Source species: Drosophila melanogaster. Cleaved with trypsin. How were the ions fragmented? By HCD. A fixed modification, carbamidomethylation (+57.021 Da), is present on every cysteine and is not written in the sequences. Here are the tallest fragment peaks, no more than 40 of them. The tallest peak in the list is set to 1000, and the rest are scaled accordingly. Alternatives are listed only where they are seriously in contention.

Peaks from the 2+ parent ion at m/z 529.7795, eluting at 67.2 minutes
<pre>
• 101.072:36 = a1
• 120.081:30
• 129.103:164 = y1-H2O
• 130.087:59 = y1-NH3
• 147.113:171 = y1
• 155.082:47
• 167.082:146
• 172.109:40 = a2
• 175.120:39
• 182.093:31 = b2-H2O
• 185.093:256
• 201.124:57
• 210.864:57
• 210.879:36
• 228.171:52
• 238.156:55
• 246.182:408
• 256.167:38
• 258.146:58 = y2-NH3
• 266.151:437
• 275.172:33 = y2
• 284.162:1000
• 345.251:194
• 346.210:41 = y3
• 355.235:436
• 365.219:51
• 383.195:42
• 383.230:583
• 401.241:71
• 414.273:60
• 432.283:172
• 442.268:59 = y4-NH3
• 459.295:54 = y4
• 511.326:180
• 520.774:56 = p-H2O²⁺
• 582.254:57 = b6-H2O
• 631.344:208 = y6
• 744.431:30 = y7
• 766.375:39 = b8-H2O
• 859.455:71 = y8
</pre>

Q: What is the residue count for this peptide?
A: It has 10 residues.

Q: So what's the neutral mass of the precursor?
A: Result 1057.544 Da; calc: (m/z − 1.00728) × 2.

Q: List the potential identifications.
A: {"QADIGDLAQK": "near certain, 99%"}

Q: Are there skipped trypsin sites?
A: The peptide contains none.

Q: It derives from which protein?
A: RE59605p (TwdlN, Q8IGM9), residues 213 to 222; the same sequence is also encoded elsewhere (other genes: 3).

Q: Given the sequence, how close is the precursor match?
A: Theory gives m/z 529.7775; the error is then +3.8 ppm.

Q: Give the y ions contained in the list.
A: y1, y2, y3, y4, y6, y7 and y8.